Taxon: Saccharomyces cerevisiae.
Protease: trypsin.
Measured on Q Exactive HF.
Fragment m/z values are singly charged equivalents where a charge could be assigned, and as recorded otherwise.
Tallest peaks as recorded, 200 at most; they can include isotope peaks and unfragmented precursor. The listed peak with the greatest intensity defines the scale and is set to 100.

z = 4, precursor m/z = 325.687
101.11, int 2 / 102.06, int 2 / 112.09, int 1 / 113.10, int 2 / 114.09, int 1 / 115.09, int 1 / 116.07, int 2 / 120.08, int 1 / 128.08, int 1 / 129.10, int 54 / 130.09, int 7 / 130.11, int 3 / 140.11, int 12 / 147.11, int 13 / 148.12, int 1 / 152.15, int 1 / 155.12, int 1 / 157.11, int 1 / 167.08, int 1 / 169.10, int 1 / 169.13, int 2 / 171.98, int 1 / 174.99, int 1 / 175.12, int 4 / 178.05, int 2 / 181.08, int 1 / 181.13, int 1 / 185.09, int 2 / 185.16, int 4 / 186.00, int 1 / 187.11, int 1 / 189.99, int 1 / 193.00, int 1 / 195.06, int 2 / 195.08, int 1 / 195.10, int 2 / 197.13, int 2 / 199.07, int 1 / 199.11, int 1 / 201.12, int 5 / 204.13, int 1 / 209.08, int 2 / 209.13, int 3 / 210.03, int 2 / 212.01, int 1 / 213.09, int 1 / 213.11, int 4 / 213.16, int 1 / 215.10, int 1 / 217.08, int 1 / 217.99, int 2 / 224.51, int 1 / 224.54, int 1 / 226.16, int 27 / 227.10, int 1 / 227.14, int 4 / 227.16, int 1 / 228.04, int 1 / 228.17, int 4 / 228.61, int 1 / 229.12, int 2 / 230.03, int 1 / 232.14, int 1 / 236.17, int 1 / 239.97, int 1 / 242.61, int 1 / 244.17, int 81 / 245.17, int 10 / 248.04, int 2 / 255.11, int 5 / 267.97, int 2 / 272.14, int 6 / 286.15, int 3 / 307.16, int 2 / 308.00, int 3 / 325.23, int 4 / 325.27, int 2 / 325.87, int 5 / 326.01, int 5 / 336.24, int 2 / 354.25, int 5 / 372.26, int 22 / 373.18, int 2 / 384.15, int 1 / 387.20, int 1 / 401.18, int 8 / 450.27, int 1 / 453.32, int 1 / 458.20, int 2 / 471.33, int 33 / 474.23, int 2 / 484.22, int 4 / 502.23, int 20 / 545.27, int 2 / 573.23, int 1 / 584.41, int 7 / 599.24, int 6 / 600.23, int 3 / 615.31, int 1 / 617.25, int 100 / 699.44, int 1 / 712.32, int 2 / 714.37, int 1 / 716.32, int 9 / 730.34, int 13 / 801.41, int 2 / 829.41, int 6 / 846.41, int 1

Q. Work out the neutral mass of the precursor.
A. Subtract 1.00728 from the m/z and multiply the result by 4: 1298.719 Da.

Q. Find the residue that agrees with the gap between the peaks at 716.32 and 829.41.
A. Measured gap 113.09 versus residue mass 113.08: a match to leucine or isoleucine (L/I).

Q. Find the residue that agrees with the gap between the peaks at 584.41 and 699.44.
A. Gap 115.03: aspartate (D), residue mass 115.03.

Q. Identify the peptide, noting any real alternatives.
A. {"VDRETDIVKPK": 0.99}

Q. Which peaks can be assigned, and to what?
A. y1 (147.11); y2 (244.17); y3 (372.26); y4 (471.33); y4^2 (236.17); y5 (584.41); y6 (699.44); b2 (215.10); b6 (716.32); b7 (829.41); y1-H2O (129.10); y1-NH3 (130.09); y2-H2O (226.16); y2-NH3 (227.14); y3-H2O (354.25); y4-H2O (453.32); a2 (187.11); a7 (801.41); internal DRE (401.18); internal DRET (502.23); immonium K (101.11); immonium E (102.06); immonium R-NH3 (112.09); y1-H2O M+1 (130.11); y1 M+1 (148.12); y2-H2O M+1 (227.16); y2 M+1 (245.17)